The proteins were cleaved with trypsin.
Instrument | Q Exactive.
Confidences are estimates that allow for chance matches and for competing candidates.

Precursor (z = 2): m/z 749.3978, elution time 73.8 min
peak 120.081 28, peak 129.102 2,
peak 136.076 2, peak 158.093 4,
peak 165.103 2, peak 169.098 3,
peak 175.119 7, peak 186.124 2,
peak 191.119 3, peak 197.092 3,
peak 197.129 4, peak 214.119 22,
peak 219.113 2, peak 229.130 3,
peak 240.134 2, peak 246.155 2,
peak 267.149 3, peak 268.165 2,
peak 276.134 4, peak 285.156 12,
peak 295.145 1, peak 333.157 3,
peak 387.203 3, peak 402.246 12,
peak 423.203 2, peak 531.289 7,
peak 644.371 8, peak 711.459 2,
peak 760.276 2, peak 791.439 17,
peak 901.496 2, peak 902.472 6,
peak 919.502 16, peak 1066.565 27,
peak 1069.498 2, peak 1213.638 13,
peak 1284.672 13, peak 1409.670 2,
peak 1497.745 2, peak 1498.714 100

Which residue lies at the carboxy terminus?
Arginine, R.

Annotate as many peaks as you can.
175.119 is y1, 246.155 is y2, 402.246 is y4, 531.289 is y5, 644.371 is y6, 791.439 is y7, 919.502 is y8, 1066.565 is y9, 1213.638 is y10, 1284.672 is y11, 214.119 is b2, 285.156 is b3, 158.093 is y1-NH3, 229.130 is y2-NH3, 901.496 is y8-H2O, 902.472 is y8-NH3, 197.092 is b2-NH3, 267.149 is b3-H2O, 186.124 is a2, 191.119 is int AF-CO, 219.113 is int AF, 276.134 is int FQ, 295.145 is int FF, 333.157 is int NAF, 423.203 is int FFQ, 120.081 is immonium F

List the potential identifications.
VNAFFQFLEGVAR
Match confidence: 0.99

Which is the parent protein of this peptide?
Methyl-accepting chemotaxis protein (TPE_0801, S5ZL48, Treponema pedis), residues 61 to 73.

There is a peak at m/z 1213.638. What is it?
The ion y10 gives the peak at m/z 1213.638; it corresponds to the last 10 residues (FFQFLEGVAR), charge 1+.